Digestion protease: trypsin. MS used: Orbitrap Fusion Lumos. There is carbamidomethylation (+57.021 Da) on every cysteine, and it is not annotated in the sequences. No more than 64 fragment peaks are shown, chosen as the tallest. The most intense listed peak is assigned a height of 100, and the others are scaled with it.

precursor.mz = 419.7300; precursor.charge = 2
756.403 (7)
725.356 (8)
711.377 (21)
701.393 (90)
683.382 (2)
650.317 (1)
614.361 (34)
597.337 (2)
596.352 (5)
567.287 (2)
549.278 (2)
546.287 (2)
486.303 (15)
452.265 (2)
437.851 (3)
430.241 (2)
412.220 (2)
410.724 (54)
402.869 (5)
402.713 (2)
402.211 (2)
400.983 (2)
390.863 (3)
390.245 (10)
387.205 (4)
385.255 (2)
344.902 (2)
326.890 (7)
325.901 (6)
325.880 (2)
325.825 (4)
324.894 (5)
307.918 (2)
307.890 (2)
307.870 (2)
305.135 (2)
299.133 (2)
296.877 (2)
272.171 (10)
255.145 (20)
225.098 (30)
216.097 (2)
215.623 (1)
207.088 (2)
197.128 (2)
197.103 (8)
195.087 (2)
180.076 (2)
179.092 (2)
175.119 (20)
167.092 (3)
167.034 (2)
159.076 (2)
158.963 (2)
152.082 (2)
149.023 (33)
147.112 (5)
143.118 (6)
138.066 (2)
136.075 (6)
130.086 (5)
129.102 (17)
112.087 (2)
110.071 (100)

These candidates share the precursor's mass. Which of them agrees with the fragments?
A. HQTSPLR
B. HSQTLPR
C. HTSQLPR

B (HSQTLPR).

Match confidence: almost certain, 99%
Peak annotations:
m/z 110.071: Imm-H
m/z 701.393: y6
m/z 410.724: precursor-H2O++
m/z 614.361: y5
m/z 225.098: b2
m/z 255.145: y2-NH3
m/z 175.119: y1
m/z 486.303: y4
m/z 272.171: y2
m/z 197.103: a2
m/z 596.352: y5-H2O
m/z 112.087: Imm-R-NH3
m/z 597.337: y5-NH3
m/z 385.255: y3
m/z 683.382: y6-H2O
m/z 207.088: b2-H2O
m/z 549.278: b5-H2O
m/z 216.097: internal SQ
m/z 567.287: b5